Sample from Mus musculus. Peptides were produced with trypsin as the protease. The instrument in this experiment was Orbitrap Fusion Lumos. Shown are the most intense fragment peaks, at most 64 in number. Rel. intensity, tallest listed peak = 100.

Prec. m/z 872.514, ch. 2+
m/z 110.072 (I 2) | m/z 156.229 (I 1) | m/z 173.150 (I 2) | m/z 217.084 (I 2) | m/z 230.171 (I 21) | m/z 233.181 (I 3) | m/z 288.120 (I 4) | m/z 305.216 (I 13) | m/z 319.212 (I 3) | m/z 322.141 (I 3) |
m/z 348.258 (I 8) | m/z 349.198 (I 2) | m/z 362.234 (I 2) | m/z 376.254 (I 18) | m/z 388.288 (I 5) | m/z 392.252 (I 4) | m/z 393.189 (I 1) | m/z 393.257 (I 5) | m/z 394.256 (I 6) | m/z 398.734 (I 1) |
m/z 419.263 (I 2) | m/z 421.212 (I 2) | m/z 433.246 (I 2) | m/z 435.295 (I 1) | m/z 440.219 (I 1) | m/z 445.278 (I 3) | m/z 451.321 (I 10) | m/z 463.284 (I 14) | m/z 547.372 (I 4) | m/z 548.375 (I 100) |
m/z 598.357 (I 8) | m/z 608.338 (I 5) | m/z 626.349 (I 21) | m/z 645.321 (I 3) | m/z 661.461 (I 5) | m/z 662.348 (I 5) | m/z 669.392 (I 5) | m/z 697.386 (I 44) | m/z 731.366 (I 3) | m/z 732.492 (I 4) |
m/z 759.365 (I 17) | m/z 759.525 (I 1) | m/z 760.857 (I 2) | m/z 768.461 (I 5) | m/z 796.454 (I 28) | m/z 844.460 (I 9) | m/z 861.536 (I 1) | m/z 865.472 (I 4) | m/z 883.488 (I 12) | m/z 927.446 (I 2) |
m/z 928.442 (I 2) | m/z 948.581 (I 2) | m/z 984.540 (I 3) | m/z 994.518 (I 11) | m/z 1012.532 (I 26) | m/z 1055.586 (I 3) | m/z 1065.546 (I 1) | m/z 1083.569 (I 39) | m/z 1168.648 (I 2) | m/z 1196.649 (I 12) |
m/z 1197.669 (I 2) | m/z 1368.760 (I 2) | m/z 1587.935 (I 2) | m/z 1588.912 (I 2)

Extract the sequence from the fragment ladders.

The neutral mass of the precursor (m/z 872.514, 2+) is 1743.013 Da.

y fragments, read from the C-terminus, starting with one water and one proton (19.018):
y1 451.321: +432.303 = K(+304.21)
y2 548.375: +97.054 = P
y3 661.461: +113.086 = L/I
y4 732.492: +71.031 = A
y5 861.536: +129.044 = E
y6 948.581: +87.045 = S
Whole peptide (MH+) minus the last y ion: 795.44 = a gap, not read here

From the N-terminus, the b series, with one proton (1.007) as its origin:
b1 376.254: +375.247 = A with the terminal +304.21
b2 463.284: +87.030 = S
b3 626.349: +163.065 = Y
b4 697.386: +71.037 = A
b5 796.454: +99.068 = V
b6 883.488: +87.034 = S
b7 1012.532: +129.044 = E
b8 1083.569: +71.037 = A
b9 1196.649: +113.080 = L/I
MH+ minus water minus the last b ion: 529.36 = possibly K(+304.21) + P (order not shown)

The peptide [+304.2071]-ASYAVSEAIPK[+304.2071] is the match, with a theoretical mass of 1743.006 Da. The mass differences alone cannot distinguish L from I.

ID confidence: 99%
Ion assignments: 217.084 SE internal; 288.120 SEA internal; 305.216 cleaved tag; 322.141 SYA internal; 348.258 a1; 376.254 b1; 421.212 SYAV internal; 435.295 a2; 445.278 b2-H2O; 451.321 y1; 463.284 b2; 548.375 y2; 598.357 a3; 608.338 b3-H2O; 626.349 b3; 661.461 y3; 669.392 a4; 697.386 b4; 732.492 y4; 768.461 a5; 796.454 b5; 861.536 y5; 865.472 b6-H2O; 883.488 b6; 948.581 y6; 984.540 a7; 994.518 b7-H2O; 1012.532 b7; 1065.546 b8-H2O; 1083.569 b8; 1196.649 b9; 1368.760 y10